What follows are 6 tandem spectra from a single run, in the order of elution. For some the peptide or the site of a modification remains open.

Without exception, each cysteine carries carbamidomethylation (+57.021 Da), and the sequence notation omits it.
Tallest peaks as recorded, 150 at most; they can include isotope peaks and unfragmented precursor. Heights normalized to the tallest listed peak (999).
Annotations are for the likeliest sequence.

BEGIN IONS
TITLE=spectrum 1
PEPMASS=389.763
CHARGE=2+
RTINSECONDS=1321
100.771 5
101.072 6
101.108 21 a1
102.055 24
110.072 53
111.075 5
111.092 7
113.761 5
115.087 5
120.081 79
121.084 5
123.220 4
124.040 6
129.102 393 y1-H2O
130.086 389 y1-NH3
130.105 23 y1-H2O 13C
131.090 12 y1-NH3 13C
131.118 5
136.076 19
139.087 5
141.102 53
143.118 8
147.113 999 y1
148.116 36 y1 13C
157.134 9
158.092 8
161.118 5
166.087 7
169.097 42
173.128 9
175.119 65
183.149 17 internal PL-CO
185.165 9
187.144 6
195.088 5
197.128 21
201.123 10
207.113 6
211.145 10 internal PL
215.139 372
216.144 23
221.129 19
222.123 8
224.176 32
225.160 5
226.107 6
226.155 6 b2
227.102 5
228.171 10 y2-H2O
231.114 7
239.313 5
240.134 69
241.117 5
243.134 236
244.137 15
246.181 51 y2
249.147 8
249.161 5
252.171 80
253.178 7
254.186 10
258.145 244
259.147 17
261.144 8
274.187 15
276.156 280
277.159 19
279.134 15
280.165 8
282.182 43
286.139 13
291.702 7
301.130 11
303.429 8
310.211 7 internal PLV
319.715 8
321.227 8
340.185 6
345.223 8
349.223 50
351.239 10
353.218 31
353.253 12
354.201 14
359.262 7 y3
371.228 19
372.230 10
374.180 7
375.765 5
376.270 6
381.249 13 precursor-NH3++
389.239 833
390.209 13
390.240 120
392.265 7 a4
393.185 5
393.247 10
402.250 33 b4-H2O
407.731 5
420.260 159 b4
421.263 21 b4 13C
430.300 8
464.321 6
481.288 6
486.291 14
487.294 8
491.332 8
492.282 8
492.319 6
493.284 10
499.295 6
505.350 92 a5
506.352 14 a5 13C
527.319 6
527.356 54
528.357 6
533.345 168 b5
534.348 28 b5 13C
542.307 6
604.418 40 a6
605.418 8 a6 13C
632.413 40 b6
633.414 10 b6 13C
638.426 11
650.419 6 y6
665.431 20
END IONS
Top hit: KPPPLVK
Assignment confidence: 0.70

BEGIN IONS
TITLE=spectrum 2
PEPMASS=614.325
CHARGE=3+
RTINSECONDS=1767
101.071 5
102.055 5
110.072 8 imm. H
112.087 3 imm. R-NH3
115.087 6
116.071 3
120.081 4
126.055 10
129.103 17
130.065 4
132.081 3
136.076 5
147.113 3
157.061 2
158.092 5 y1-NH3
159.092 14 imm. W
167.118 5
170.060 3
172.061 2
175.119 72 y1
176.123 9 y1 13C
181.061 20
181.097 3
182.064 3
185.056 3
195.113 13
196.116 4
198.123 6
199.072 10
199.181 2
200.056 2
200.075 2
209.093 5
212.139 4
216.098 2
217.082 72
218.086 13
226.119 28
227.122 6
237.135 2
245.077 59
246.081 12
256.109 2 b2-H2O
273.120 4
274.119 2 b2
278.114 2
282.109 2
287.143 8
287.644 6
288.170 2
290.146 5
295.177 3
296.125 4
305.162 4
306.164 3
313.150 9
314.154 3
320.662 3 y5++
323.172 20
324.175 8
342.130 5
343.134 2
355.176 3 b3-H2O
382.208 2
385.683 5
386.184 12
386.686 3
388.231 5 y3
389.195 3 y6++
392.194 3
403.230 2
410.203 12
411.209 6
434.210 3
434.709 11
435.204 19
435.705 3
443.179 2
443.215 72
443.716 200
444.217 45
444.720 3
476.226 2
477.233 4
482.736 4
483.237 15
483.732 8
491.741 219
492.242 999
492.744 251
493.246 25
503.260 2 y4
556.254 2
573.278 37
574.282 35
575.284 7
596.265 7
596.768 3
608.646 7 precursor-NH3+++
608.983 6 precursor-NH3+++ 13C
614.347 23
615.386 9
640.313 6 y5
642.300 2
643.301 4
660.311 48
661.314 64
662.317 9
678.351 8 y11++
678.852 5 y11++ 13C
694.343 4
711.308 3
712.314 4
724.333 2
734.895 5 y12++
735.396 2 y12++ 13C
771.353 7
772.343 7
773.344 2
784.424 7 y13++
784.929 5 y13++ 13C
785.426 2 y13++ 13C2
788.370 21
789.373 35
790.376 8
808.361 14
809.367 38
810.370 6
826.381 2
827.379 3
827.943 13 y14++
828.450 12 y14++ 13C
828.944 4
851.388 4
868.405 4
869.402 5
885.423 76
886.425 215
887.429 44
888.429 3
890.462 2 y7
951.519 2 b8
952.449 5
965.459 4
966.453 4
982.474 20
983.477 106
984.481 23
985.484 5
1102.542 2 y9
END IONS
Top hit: WSVLPRPDLHHDVNR
Assignment confidence: 0.60

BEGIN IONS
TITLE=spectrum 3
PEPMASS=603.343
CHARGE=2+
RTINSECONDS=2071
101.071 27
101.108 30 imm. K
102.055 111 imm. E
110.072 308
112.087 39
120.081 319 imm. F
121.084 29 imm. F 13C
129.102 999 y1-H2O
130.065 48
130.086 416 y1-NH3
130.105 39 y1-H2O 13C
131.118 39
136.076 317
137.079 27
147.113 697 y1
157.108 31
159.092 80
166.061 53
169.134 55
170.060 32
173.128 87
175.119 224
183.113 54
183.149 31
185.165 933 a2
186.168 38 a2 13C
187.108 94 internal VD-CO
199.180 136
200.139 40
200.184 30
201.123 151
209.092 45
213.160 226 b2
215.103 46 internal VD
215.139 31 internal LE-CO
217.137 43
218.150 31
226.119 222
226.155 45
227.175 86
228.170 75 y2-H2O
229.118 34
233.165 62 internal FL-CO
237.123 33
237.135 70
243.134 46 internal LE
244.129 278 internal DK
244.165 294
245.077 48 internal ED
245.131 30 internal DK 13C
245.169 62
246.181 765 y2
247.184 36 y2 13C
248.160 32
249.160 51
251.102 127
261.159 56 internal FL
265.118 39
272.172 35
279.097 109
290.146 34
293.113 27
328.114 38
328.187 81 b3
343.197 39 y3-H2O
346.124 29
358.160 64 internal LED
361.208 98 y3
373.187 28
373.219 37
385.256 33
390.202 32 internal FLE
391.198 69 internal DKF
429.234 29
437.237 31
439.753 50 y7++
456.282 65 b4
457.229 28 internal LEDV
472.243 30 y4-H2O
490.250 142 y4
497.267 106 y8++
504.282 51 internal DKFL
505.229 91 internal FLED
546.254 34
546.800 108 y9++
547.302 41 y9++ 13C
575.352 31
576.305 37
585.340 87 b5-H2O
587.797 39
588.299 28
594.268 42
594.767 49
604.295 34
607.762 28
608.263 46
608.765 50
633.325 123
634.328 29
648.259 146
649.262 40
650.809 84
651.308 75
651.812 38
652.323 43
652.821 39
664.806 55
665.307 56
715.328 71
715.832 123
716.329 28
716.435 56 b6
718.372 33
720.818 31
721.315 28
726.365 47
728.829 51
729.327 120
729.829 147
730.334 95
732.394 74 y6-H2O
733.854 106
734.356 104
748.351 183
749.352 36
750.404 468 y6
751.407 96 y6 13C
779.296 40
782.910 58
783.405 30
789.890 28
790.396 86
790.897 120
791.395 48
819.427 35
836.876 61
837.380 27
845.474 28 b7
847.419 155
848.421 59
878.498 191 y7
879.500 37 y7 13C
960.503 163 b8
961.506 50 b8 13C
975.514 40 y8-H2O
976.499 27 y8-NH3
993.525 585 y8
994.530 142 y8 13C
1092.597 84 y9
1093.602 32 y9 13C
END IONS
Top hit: LVDKFLEDVK
Assignment confidence: 0.99
Monoisotopic mass: 1204.6703 Da; Intensity explained: 57%; Backbone bonds with an ion: 8 of 9; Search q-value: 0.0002

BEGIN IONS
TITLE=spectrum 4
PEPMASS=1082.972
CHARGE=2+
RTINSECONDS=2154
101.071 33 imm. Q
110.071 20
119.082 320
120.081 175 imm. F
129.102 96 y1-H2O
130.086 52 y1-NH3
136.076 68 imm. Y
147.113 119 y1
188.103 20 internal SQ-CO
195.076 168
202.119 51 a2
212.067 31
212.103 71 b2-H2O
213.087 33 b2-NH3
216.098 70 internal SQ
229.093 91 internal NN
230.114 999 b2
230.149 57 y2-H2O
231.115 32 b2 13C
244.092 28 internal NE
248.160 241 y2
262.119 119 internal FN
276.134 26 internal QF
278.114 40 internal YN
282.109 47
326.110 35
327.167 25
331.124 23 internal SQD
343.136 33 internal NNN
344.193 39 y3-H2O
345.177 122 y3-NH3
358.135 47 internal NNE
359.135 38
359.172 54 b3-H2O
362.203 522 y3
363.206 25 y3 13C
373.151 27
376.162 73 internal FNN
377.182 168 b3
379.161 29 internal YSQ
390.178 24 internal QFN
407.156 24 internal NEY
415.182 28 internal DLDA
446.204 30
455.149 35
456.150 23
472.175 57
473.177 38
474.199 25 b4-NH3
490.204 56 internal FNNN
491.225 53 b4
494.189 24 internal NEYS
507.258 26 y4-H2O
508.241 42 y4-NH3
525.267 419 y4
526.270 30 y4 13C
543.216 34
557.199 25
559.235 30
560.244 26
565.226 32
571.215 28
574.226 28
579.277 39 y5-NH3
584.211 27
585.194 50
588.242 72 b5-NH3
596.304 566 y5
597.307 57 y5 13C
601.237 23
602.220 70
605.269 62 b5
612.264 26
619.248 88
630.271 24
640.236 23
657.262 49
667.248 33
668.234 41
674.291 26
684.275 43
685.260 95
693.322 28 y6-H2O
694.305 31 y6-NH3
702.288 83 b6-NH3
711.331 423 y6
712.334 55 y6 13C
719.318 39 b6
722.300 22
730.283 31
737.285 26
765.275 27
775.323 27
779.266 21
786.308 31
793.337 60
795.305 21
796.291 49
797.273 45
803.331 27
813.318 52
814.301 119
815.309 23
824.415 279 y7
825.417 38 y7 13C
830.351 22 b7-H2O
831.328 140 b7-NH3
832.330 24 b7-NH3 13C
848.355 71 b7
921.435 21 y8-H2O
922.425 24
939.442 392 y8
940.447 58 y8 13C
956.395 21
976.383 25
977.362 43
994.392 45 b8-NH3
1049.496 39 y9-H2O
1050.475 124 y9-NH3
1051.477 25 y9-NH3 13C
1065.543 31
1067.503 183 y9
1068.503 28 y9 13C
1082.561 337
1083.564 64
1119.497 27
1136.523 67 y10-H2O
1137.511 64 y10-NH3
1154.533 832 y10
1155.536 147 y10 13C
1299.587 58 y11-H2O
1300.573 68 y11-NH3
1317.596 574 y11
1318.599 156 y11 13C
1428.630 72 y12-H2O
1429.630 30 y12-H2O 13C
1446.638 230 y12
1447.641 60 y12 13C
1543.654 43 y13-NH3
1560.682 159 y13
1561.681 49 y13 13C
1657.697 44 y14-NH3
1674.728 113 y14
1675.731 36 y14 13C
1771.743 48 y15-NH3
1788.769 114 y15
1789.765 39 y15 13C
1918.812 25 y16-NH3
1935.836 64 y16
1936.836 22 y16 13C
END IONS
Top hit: TQFNNNEYSQDLDAYNTK
Assignment confidence: 0.99
Monoisotopic mass: 2163.9345 Da; Intensity explained: 78%; Backbone bonds with an ion: 16 of 17; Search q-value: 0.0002

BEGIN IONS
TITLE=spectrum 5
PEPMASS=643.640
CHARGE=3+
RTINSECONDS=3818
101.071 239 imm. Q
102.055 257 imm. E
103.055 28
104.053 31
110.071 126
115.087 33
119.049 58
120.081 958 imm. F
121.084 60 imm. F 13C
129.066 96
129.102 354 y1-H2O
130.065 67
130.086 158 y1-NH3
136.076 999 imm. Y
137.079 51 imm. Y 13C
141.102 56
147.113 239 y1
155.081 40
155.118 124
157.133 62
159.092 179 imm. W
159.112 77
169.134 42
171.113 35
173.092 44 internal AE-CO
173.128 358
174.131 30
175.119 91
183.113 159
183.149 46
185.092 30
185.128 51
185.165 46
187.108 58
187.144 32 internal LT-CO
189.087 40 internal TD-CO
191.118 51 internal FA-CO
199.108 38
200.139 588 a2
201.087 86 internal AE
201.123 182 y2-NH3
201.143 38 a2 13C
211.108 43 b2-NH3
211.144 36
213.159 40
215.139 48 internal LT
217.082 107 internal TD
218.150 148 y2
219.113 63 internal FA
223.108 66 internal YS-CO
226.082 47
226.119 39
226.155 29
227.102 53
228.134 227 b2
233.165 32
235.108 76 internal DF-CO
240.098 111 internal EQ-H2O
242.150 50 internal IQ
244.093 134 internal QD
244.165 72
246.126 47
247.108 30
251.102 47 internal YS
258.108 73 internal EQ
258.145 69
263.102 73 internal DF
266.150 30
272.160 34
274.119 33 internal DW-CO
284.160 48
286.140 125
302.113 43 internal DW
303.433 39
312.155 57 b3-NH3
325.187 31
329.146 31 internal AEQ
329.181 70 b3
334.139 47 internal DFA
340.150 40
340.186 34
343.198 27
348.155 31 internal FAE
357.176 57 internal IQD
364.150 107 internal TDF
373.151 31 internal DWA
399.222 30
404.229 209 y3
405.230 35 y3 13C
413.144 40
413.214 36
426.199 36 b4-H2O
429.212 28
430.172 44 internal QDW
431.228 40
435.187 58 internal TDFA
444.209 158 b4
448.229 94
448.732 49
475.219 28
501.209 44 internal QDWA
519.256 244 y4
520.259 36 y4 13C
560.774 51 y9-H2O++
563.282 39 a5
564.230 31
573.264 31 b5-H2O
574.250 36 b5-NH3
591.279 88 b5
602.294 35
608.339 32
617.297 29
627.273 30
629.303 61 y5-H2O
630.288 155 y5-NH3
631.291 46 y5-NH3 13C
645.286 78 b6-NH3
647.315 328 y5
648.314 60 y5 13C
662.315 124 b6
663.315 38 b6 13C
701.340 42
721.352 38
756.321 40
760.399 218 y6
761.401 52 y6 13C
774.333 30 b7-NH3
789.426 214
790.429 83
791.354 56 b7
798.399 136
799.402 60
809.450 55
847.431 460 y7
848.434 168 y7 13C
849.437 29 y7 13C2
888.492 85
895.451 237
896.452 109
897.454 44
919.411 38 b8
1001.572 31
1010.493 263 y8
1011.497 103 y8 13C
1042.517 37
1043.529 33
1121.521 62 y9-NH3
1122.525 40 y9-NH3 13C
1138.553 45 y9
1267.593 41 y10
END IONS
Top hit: NLTDFAEQYSIQDWAK
Assignment confidence: 0.99
Monoisotopic mass: 1927.8952 Da; Intensity explained: 69%; Backbone bonds with an ion: 14 of 15; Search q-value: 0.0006

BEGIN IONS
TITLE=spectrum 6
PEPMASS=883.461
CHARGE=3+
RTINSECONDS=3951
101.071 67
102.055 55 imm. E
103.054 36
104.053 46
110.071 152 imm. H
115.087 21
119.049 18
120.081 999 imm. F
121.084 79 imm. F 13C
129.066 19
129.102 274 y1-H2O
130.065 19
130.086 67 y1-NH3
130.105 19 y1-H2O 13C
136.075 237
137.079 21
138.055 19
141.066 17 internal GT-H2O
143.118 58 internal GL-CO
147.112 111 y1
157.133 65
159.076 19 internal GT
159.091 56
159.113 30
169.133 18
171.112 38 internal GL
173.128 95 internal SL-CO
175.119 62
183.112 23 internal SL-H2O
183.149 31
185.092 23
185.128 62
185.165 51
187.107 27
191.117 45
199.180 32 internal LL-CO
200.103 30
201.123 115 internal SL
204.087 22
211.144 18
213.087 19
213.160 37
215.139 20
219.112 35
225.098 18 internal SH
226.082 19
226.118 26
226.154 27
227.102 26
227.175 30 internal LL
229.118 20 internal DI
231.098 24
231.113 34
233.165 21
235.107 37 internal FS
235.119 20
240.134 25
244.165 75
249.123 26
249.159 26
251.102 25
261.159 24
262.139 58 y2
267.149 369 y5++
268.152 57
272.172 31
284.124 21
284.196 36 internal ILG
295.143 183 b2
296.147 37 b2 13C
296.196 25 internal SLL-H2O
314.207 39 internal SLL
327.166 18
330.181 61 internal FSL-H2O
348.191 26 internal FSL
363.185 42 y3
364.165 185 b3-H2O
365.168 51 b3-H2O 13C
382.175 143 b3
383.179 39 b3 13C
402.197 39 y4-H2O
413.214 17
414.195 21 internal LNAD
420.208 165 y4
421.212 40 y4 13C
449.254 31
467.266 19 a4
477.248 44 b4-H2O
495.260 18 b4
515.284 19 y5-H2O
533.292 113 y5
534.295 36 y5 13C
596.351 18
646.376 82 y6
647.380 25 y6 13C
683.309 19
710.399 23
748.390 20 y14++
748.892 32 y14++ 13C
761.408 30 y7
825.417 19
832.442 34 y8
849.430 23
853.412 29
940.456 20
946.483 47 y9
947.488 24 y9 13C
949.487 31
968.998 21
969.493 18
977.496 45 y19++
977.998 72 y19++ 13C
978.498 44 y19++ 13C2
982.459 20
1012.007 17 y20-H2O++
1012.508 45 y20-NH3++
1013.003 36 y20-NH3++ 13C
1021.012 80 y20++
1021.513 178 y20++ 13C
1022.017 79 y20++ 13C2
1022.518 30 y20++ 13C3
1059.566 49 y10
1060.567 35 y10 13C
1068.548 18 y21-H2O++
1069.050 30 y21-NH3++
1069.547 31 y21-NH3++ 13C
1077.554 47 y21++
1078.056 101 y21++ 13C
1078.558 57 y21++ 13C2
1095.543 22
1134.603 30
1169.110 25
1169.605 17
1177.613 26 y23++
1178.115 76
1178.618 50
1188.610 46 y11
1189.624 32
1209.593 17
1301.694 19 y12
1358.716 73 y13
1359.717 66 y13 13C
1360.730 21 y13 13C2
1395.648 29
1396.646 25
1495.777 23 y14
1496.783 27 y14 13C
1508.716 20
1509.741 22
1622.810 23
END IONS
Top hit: FFSLLSGSLNSHGLELNADILGTDK
Assignment confidence: 0.99
Monoisotopic mass: 2647.3493 Da; Intensity explained: 71%; Backbone bonds with an ion: 19 of 24; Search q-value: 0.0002

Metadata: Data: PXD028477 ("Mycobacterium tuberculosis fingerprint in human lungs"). The study's record names Homo sapiens and Mycobacterium tuberculosis H37Rv. Sample details: material: exhaled breath condensate; extract: total protein, trypsin digest. Proteins were subjected to digestion with trypsin. Acquisition was done on Q Exactive HF-X.